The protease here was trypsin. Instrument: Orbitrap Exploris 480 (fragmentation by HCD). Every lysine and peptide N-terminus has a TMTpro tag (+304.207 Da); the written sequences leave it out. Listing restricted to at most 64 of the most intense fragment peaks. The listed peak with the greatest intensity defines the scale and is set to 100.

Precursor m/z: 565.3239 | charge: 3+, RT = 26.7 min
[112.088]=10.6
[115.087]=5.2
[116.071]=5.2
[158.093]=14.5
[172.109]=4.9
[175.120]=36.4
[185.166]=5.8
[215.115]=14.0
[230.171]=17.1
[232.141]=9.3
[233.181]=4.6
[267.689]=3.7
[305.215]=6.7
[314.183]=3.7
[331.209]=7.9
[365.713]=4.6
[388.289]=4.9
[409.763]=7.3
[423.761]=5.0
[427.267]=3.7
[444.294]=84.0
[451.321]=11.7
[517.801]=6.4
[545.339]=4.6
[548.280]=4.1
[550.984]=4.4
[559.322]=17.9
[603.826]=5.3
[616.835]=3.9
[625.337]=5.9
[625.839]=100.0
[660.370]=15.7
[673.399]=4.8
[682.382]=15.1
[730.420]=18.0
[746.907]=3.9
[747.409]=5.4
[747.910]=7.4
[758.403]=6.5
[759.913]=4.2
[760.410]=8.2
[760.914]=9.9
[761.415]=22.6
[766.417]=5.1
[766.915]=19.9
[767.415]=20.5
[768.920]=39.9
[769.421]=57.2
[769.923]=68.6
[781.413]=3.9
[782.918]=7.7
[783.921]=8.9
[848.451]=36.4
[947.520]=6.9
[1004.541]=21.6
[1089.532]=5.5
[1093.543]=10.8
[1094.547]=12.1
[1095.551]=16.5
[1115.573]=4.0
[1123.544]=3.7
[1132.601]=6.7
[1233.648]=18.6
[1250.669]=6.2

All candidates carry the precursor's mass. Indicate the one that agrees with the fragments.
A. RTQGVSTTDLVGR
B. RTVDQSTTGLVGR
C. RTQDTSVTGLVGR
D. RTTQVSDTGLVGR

Answer: A

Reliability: secure, 99%
Interpreted peaks: 112.088 [imm. R-NH3] | 158.093 [y1-NH3] | 175.120 [y1] | 215.115 [y2-NH3] | 232.141 [y2] | 305.215 [intact tag] | 314.183 [y3-NH3] | 331.209 [y3] | 365.713 [b4-NH3 2+] | 423.761 [b5 2+] | 427.267 [y4-NH3] | 444.294 [y4] | 517.801 [b7 2+] | 545.339 [b2-NH3] | 559.322 [y5] | 616.835 [b9-H2O 2+] | 625.839 [b9 2+] | 660.370 [y6] | 673.399 [b3-NH3] | 682.382 [b10 2+] | 730.420 [b4-NH3] | 761.415 [y7] | 848.451 [y8] | 947.520 [y9] | 1004.541 [y10] | 1115.573 [y11-NH3] | 1132.601 [y11] | 1233.648 [y12] | 1250.669 [b9]